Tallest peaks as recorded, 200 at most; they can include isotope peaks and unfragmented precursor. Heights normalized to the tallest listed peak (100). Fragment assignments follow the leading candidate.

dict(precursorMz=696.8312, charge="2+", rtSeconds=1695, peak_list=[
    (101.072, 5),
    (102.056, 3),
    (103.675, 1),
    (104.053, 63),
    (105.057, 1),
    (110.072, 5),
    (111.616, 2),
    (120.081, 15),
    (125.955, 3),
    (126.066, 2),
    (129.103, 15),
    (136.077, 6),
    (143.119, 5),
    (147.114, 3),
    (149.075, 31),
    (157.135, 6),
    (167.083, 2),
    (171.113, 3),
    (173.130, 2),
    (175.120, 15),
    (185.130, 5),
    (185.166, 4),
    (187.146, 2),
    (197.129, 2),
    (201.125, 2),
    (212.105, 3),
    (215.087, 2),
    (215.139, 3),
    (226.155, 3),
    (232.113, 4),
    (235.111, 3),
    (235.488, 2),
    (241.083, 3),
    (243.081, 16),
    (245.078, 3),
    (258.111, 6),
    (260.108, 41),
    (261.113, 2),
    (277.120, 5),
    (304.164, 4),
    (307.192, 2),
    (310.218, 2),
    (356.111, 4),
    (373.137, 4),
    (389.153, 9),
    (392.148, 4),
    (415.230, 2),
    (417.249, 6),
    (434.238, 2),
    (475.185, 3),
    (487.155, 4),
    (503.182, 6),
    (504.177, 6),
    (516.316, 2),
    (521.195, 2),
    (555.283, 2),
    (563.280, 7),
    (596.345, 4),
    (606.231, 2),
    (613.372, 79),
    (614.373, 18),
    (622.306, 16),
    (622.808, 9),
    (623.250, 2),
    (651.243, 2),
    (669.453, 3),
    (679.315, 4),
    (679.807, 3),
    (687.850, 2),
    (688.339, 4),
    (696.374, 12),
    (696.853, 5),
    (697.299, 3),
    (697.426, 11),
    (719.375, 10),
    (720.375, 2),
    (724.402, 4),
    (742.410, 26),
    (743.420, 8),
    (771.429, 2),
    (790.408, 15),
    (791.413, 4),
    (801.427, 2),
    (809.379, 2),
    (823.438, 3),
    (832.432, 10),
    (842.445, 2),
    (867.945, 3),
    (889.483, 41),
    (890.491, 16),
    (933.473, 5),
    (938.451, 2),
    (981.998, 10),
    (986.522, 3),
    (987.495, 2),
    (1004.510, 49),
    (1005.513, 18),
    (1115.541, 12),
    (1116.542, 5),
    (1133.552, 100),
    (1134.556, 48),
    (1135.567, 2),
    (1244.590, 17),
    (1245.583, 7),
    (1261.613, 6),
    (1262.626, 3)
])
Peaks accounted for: 175.12 (y_1 +R), 304.16 (y_2 +E), 417.25 (y_3 +L), 516.32 (y_4 +V), 613.37 (y_5 +P), 307.19 (y_5++), 742.41 (y_6 +E), 889.48 (y_7 +F), 1004.51 (y_8 +D), 1133.55 (y_9 +E), 1261.61 (y_10 +Q), 260.11 (b_2 +MQ), 389.15 (b_3 +E), 504.18 (b_4 +D), 651.24 (b_5 +F), 596.35 (y_5-NH3), 724.40 (y_6-H2O), 987.50 (y_8-NH3), 1115.54 (y_9-H2O), 1244.59 (y_10-NH3), 622.31 (y_10-H2O++), 243.08 (b_2-NH3), 487.16 (b_4-NH3), 232.11 (a_2), 623.25 (a_5), 197.13 (int. PV), 245.08 (int. ED), 258.11 (int. QE), 277.12 (int. FE), 373.14 (int. QED), 392.15 (int. EDF), 101.07 (imm(Q)), 102.06 (imm(E)), 104.05 (imm(M)), 120.08 (imm(F)), 105.06 (imm(M) 13C), 261.11 (b_2 13C), 614.37 (y_5 13C), 622.81 (y_10-H2O++ 13C), 743.42 (y_6 13C), 890.49 (y_7 13C), 1005.51 (y_8 13C), 1116.54 (y_9-H2O 13C), 1134.56 (y_9 13C), 1135.57 (y_9 13C2), 1262.63 (y_10 13C)
Match: MQEDFEPVLER (confidence 0.99)
Modified residues: none
Molecular formula: C60H93N15O21S
Calculated mass: 1391.6391 Da
Error: +6.3 ppm
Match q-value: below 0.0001
Precursor neutral mass: 1391.648 Da

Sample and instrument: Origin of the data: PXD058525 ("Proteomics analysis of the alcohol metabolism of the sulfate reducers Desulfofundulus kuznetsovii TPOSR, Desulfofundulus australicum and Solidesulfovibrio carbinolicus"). The sample: material: cells; genotype: wild type; treatment: electron donor: methanol; dose: 20 mM; medium: sulfate basal medium with cobalt and vitamin B12; time: mid-exponential phase. Enzyme used for proteolysis: trypsin. The instrument in this experiment was Orbitrap Exploris 480; ions were fragmented by HCD.